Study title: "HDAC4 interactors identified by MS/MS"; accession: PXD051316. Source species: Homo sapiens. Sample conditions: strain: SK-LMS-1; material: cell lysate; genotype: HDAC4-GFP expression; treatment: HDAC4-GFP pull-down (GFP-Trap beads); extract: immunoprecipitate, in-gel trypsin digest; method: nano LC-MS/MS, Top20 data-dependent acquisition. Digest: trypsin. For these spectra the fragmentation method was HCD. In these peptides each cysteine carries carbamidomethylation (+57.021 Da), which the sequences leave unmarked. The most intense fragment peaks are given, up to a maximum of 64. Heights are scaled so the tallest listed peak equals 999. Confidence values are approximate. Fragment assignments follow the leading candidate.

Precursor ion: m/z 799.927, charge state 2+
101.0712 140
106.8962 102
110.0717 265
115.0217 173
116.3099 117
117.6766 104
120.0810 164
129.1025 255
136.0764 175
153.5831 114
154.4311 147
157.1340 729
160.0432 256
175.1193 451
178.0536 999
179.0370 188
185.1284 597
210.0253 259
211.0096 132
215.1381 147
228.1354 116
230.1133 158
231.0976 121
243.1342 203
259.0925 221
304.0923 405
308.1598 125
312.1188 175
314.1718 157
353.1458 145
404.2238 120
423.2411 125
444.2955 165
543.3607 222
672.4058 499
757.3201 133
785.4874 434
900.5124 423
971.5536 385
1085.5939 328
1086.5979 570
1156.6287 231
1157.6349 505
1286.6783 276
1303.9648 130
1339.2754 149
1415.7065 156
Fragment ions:
157.1340	a2
185.1284	b2
672.4058	y5
175.1193	y1
785.4874	y6
900.5124	y7
971.5536	y8
1085.5939	y9
1156.6287	y10
543.3607	y4
444.2955	y3
314.1718	b3
Best match: ALEEANADLEVK(fo)IR, 90%
Modified residues: formylation on K12
Calculated mass: 1597.8312 Da
Explained intensity: 38%
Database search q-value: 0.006
Measured neutral mass: 1597.839 Da